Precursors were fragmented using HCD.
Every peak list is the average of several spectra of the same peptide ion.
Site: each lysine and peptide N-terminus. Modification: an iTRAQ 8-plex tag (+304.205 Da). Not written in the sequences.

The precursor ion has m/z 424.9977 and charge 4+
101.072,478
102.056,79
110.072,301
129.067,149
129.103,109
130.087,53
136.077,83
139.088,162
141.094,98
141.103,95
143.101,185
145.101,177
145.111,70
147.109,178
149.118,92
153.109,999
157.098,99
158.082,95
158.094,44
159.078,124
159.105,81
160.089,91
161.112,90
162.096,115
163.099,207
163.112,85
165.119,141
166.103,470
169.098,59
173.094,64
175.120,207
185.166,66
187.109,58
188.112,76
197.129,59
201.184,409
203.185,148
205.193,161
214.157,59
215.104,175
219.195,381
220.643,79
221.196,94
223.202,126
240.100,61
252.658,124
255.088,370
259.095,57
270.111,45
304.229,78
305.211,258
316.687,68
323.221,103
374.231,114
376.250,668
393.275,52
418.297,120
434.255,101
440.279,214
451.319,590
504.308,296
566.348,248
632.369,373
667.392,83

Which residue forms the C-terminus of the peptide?
K = lysine.

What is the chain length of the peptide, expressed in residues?
10 residues long.

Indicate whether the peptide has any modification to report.
None.

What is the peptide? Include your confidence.
AQQIVDATDK
Certainty: very strong, 99%

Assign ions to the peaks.
- 101.072: imm Q
- 305.211: cleaved tag
- 376.250: b1
- 451.319: y1
- 504.308: b2
- 566.348: y2
- 632.369: b3
- 667.392: y3

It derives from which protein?
Transaldolase B (talB, P0A870), residues 67 to 76.

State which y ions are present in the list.
y1, y2 and y3.

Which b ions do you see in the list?
b1, b2 and b3.